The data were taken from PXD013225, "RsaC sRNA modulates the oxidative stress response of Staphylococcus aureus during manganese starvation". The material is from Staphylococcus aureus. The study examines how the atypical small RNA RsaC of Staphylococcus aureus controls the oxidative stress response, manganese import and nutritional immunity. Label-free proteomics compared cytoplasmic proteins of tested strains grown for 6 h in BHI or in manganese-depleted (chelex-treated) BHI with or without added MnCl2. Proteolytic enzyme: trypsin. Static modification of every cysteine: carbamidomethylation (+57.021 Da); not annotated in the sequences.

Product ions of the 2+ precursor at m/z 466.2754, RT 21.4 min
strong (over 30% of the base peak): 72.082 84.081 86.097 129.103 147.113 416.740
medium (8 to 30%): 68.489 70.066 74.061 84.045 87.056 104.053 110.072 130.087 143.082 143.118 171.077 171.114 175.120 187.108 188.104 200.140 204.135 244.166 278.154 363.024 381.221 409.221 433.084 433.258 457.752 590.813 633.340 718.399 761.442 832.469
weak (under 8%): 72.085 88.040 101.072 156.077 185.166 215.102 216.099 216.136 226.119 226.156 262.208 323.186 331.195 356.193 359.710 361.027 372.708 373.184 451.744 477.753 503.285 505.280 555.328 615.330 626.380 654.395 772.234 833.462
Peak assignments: 147.11: y1 +K, 278.15: y2 +M, 505.28: y4 +QV, 633.34: y5 +Q, 761.44: y6 +K, 381.22: y6(2+), 832.47: y7 +A, 416.74: y7(2+), 171.11: b2 +VA, 555.33: b5 +KQQ, 654.40: b6 +V, 129.10: y1-H2O, 130.09: y1-NH3, 372.71: y6-NH3(2+), 143.12: a2, 356.19: QQV internal, 72.08: immonium V, 84.05: immonium Q-NH3, 84.08: immonium K-NH3, 101.07: immonium Q, 104.05: immonium M
Leading candidate: VAKQQVMK (almost certain)
Mass error: +4.5 ppm
Share of listed intensity explained: 53%
Cleavages seen: 7 of 7
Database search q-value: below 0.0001
Protein's organism: Staphylococcus aureus
Precursor neutral mass: 930.536 Da
Order not shown by the fragments: none